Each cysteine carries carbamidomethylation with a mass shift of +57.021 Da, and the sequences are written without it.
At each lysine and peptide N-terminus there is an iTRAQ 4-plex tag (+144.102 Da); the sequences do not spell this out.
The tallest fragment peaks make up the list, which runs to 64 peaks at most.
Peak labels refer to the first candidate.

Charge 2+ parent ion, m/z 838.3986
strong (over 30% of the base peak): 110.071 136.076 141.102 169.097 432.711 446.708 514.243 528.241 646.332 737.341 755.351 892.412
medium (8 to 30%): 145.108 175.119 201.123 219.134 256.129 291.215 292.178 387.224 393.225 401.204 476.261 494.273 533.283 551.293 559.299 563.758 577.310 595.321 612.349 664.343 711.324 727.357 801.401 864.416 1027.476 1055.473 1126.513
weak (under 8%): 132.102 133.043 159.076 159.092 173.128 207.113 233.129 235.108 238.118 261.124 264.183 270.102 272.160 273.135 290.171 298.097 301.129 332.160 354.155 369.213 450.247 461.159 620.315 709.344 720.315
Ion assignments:
110.071	H immonium
132.102	y1
133.043	C(cam) immonium
136.076	Y immonium
141.102	int(PA-CO)
145.108	tag ion
159.076	int(AS)
169.097	int(PA)
201.123	y2-H2O
207.113	int(YA-CO)
219.134	y2
233.129	int(YP-CO)
235.108	int(YA)
238.118	int(PAS-H2O)
256.129	int(PAS)
261.124	int(YP)
264.183	a1
270.102	int(CH-CO)
272.160	y3-H2O
273.135	int(HY-CO)
290.171	y3
292.178	b1
298.097	int(CH)
301.129	int(HY)
332.160	int(AYP)
369.213	y4-H2O
387.224	y4
393.225	b2
446.708	b6 2+
461.159	int(CHY)
476.261	b3-H2O
494.273	b3
528.241	b7 2+
563.758	b8 2+
577.310	b4-H2O
595.321	b4
727.357	a5
737.341	b5-H2O
755.351	b5
864.416	a6
892.412	b6
1027.476	a7
1055.473	b7
1126.513	b8
Best hit: FTTTCHYAYPASL [0.99]
Elemental formula: C74[13C]3H110N17[15N]O22S; Theoretical neutral mass: 1674.7834 Da; Mass error: -0.4 ppm; Matched intensity: 75%; Bonds covered: 12 of 12; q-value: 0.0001; Taxon: Mus musculus; Neutral mass: 1674.783 Da; Termini: one end was not made by the enzyme; Stretches of unproven order: none

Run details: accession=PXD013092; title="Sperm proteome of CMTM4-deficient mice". Origin (species): Mus musculus. Proteins were digested with trypsin. Spectra were acquired on Q Exactive.